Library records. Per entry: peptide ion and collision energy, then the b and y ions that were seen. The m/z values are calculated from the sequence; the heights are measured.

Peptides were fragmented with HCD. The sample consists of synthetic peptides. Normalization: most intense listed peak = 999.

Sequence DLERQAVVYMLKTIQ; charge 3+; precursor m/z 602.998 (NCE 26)
• {147.076, 793} y1
• {229.118, 176} b2
• {260.160, 88} y2
• {357.182, 353} b6²⁺
• {367.217, 88} y6²⁺
• {406.717, 264} b7²⁺
• {448.749, 206} y7²⁺
• {456.251, 264} b8²⁺
• {489.303, 206} y4
• {498.283, 59} y8²⁺
• {537.783, 176} b9²⁺
• {713.358, 529} b6
• {733.428, 705} y6
• {774.416, 176} b13²⁺
• {789.937, 118} y13²⁺
• {812.426, 999} b7
• {830.958, 176} b14²⁺
• {896.491, 705} y7
• {911.495, 793} b8
• {995.559, 235} y8
• {1074.558, 206} b9
• {1205.598, 59} b10

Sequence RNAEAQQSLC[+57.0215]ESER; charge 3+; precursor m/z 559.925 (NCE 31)
• {175.119, 130} y1
• {236.119, 30} b4²⁺
• {271.638, 90} b5²⁺
• {304.162, 30} y2
• {335.667, 110} b6²⁺
• {340.637, 120} y5²⁺
• {342.188, 70} b3
• {391.194, 160} y3
• {397.179, 30} y6²⁺
• {399.696, 40} b7²⁺
• {443.212, 110} b8²⁺
• {471.231, 420} b4
• {520.236, 260} y4
• {542.268, 480} b5
• {644.291, 70} b11²⁺
• {670.327, 500} b6
• {680.267, 999} y5
• {793.351, 350} y6
• {798.385, 90} b7
• {880.383, 400} y7
• {885.417, 110} b8
• {998.501, 30} b9
• {1008.441, 130} y8

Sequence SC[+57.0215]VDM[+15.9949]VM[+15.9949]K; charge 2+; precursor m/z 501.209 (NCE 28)
• {147.113, 110} y1
• {248.070, 789} b2
• {294.148, 100} y2
• {347.138, 80} b3
• {377.677, 30} y6²⁺
• {393.217, 50} y3
• {457.693, 220} y7²⁺
• {462.165, 20} b4
• {540.252, 90} y4
• {609.201, 20} b5
• {655.279, 599} y5
• {708.269, 20} b6
• {754.347, 999} y6
• {855.305, 30} b7
• {914.378, 20} y7

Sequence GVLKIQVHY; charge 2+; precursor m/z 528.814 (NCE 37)
• {157.097, 230} b2
• {182.081, 180} y1
• {270.181, 100} b3
• {319.140, 999} y2
• {394.227, 130} y6²⁺
• {398.276, 20} b4
• {418.208, 240} y3
• {438.277, 20} b8²⁺
• {450.769, 70} y7²⁺
• {500.303, 30} y8²⁺
• {511.360, 130} b5
• {546.267, 140} y4
• {639.419, 130} b6
• {659.351, 400} y5
• {738.487, 140} b7
• {787.446, 230} y6
• {900.530, 120} y7

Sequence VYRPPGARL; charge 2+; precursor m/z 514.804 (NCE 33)
• {132.102, 90} y1
• {263.139, 100} b2
• {305.687, 180} y6²⁺
• {416.262, 10} y4
• {419.240, 490} b3
• {449.256, 230} b8²⁺
• {465.269, 40} y8²⁺
• {513.314, 100} y5
• {610.367, 999} y6
• {613.346, 50} b5
• {670.367, 40} b6
• {741.404, 110} b7

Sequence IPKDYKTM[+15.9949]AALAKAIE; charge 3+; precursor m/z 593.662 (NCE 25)
• {148.060, 400} y1
• {211.144, 500} b2
• {261.145, 500} y2
• {339.239, 200} b3
• {454.266, 200} b4
• {531.314, 200} y5
• {532.776, 100} b9²⁺
• {568.294, 300} b10²⁺
• {624.836, 200} b11²⁺
• {644.398, 200} y6
• {660.355, 300} b12²⁺
• {663.360, 300} y12²⁺
• {715.435, 100} y7
• {720.874, 700} y13²⁺
• {724.403, 300} b13²⁺
• {759.921, 600} b14²⁺
• {784.921, 999} y14²⁺
• {786.472, 100} y8
• {816.463, 100} b15²⁺
• {833.448, 800} y15²⁺